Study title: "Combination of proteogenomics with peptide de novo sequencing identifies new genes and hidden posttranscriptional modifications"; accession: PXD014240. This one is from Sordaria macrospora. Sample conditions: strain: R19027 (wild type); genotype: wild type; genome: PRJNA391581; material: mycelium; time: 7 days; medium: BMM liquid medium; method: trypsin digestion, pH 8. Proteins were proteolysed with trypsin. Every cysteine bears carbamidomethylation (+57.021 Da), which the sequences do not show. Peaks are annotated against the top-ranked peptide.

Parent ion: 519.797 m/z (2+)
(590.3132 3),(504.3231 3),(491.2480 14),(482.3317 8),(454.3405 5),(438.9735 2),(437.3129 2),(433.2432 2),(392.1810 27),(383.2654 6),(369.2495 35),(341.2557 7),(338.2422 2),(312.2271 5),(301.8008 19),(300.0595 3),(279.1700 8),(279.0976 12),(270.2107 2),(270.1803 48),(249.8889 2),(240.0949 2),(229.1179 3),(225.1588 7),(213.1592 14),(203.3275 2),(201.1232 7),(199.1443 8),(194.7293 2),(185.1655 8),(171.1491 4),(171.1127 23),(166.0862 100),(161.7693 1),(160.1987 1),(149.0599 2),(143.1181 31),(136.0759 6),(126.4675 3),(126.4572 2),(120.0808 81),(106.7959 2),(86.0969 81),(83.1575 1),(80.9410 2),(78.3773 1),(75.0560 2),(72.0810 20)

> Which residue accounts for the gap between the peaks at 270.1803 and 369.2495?
The two peaks differ by 99.0692; this matches valine (V), residue mass 99.0684.

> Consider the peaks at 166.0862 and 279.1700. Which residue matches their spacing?
Delta = 113.0838; match: leucine or isoleucine (L/I) (residue mass 113.0841).

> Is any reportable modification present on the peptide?
No modifications to list.

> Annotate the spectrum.
72.0810 is imm V, 86.0969 is imm L/I, 120.0808 is imm F, 136.0759 is imm Y, 143.1181 is a2, 166.0862 is y1, 171.1127 is b2, 171.1491 is int(VV-28), 185.1655 is int(IV-28), 199.1443 is int(VV), 201.1232 is int(DI-28), 213.1592 is int(IV), 229.1179 is int(DI), 270.1803 is b3, 279.0976 is int(YD), 279.1700 is y2, 312.2271 is int(IVV), 341.2557 is a4, 369.2495 is b4, 392.1810 is int(IYD), 454.3405 is a5, 482.3317 is b5, 491.2480 is int(VIYD)

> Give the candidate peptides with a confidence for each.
{"GIVVIYDIF": "secure"}

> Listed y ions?
y1 and y2.